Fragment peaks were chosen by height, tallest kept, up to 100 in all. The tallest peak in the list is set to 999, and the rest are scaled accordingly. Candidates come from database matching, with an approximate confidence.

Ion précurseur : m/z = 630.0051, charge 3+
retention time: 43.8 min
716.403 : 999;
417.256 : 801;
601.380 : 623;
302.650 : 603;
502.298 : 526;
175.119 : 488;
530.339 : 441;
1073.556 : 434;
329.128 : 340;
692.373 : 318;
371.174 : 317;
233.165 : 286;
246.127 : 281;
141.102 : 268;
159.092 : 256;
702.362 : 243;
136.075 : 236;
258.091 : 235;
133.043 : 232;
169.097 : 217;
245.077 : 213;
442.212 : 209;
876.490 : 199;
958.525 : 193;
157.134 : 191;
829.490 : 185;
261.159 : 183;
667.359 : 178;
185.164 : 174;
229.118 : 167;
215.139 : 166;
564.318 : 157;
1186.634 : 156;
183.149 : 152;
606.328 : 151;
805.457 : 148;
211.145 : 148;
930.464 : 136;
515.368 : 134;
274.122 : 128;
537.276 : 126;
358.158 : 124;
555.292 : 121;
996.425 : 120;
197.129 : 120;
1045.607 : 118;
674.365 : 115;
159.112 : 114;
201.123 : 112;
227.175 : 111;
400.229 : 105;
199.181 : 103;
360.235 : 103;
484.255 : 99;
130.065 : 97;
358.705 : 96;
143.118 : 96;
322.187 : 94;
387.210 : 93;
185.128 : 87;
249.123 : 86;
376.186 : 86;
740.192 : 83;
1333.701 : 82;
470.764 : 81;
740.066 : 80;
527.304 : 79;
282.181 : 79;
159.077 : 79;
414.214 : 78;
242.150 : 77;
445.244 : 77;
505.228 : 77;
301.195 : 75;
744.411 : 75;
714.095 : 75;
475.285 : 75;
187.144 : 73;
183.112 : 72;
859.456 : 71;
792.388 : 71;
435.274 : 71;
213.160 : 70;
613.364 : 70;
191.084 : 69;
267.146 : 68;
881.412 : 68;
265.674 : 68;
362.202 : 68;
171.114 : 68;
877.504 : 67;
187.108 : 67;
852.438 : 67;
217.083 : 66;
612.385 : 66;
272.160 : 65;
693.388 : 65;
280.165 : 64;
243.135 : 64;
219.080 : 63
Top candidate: APC[Carbamidomethyl]ILFIDEIDAIGGKR
Confidence: 99%
Could also be: none
Elemental formula: C84H138N22O25S; Precursor mass error: +0.6 ppm; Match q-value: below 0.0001; Source protein: Afg3 protein 2 (A0A068Y1V4); Organism: Echinococcus multilocularis; Residues the ladder does not order: A1-P2, G15-K16
Peak annotations: y1+ (175.119) | y3+ (360.235) | y4+ (417.256) | y5+ (530.339) | y5++ (265.674) | y6+ (601.380) | y6++ (301.195) | y7+ (716.403) | y7++ (358.705) | y8+ (829.490) | y9+ (958.525) | y10+ (1073.556) | y10++ (537.276) | y11+ (1186.634) | y12+ (1333.701) | y12++ (667.359) | b2+ (169.097) | b3+ (329.128) | b4+ (442.212) | b5+ (555.292) | b6+ (702.362) | b8+ (930.464) | y4-NH3+ (400.229) | y9-H2O++ (470.764) | a2+ (141.102) | a4+ (414.214) | a6+ (674.365) | int. IG-CO (143.118) | int. IG (171.114) | int. IL-CO (199.181) | int. ID-CO (201.123) | int. EI-CO (215.139) | int. DE-CO (217.083) | int. IL (227.175) | int. ID (229.118) | int. LF-CO (233.165) | int. AIG (242.150) | int. EI (243.135) | int. DE (245.077) | int. C[Carbamidomethyl]I-CO (246.127) | int. PC[Carbamidomethyl] (258.091) | int. LF (261.159) | int. C[Carbamidomethyl]I (274.122) | int. IDE (358.158) | int. PC[Carbamidomethyl]I (371.174) | int. FID (376.186) | int. PC[Carbamidomethyl]IL (484.255) | int. FIDE (505.228) | int. PC[Carbamidomethyl]ILFI (744.411) | Imm-C(cam) (133.043)
Likely interfering peptide: IAPIYAIADNGWMINTK, charge 3, m/z 631.00; its peaks: b2+ (185.128) | b3+ (282.181) | y3+ (362.202) | y4+ (475.285) | y5+ (606.328)

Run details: The sample was obtained from Echinococcus multilocularis. The sample: material: metacestode vesicle tissue; method: nanoLC C18, Q Exactive, data-dependent label-free. Digest: trypsin. Note that fragmentation was by HCD.